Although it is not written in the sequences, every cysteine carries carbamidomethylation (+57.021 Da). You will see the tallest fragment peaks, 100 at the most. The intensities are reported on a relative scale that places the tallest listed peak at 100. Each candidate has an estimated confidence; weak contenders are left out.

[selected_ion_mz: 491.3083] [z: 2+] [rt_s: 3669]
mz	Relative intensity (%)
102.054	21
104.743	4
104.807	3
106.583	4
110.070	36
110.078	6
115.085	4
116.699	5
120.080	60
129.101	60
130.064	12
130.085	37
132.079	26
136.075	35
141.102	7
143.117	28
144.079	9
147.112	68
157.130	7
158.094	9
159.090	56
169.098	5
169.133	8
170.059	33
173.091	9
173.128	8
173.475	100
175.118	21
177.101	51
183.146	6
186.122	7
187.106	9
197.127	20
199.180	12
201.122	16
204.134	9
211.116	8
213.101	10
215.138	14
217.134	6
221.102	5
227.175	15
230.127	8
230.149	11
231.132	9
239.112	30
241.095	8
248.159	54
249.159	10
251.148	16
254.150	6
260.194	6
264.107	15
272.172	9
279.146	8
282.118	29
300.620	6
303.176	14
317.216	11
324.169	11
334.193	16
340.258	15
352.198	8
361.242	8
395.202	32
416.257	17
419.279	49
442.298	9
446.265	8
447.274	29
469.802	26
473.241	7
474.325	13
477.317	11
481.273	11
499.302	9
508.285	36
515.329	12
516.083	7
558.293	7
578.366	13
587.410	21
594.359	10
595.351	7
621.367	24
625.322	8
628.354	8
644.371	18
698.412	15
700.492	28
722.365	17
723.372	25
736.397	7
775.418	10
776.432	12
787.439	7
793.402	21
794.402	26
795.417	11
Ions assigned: 147.112 [y1 +K], 248.159 [y2 +T], 361.242 [y3 +I], 474.325 [y4 +L], 587.410 [y5 +L], 700.492 [y6 +L], 419.279 [y7++ +H], 282.118 [b2 +[Carbamyl]-TH], 395.202 [b3 +L], 508.285 [b4 +L], 621.367 [b5 +L], 129.101 [y1-H2O], 130.085 [y1-NH3], 230.149 [y2-H2O], 231.132 [y2-NH3], 264.107 [b2-H2O], 340.258 [int(LLL)], 477.317 [int(HLLL)], 110.070 [H immonium]
Top hit: [Carbamyl]-THLLLITK - 90%
Matched intensity: 32%
Bonds covered: 7 of 7
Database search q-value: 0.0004
Protein match: Endoplasmic reticulum resident protein 27 (H4Q32_011624, A0ABQ8MJW8)
Position in protein: 363-370
Organism: Labeo rohita
Measured neutral mass: 980.602 Da
Stretches of unproven order: none

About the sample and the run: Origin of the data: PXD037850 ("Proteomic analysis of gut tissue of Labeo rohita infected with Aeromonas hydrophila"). This one is from Labeo rohita. Protease for the digest: trypsin. Recorded with HCD fragmentation (instrument: Orbitrap Fusion).